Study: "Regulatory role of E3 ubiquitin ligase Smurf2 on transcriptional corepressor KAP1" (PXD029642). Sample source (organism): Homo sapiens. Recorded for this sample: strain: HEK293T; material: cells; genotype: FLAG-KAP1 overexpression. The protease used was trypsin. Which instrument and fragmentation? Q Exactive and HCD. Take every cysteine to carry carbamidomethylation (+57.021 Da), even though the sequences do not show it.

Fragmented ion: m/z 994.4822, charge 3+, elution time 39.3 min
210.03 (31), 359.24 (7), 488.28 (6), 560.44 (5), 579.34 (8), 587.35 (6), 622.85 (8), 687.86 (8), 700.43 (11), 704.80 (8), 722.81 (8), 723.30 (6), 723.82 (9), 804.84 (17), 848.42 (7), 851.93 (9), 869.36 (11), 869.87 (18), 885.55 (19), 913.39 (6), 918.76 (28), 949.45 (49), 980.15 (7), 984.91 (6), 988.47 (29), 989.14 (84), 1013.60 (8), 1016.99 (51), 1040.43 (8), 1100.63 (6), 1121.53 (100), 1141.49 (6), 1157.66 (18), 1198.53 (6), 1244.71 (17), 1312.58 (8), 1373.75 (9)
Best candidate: LNPHRESDGASDEAEESGSQGKLVEALR, 99%
Chemical formula: C121H197N39O49; Matched intensity: 56%; Backbone bonds with an ion: 15 of 27; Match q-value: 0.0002; Protein: Protein phosphatase 1B (PPM1B, O75688); Protein's organism: Homo sapiens; Neutral mass: 2980.425 Da; Residues the ladder does not order: L1-N2, P3-D8, A10-D12, A14-E15, G21-K22, A26-R28
Peaks accounted for:
m/z 359.24: y3
m/z 488.28: y4
m/z 587.35: y5
m/z 700.43: y6
m/z 885.55: y8
m/z 1013.60: y9
m/z 1100.63: y10
m/z 1157.66: y11
m/z 579.34: y11^2
m/z 1244.71: y12
m/z 622.85: y12^2
m/z 1373.75: y13
m/z 851.93: y16^2
m/z 988.47: y19^2
m/z 1016.99: y20^2
m/z 918.76: y26^3
m/z 949.45: b8
m/z 704.80: b13^2
m/z 804.84: b15^2
m/z 869.36: b16^2
m/z 984.91: b19^2
m/z 1141.49: b22^2
m/z 1040.43: b20-NH3^2
m/z 869.87: b16^2 13C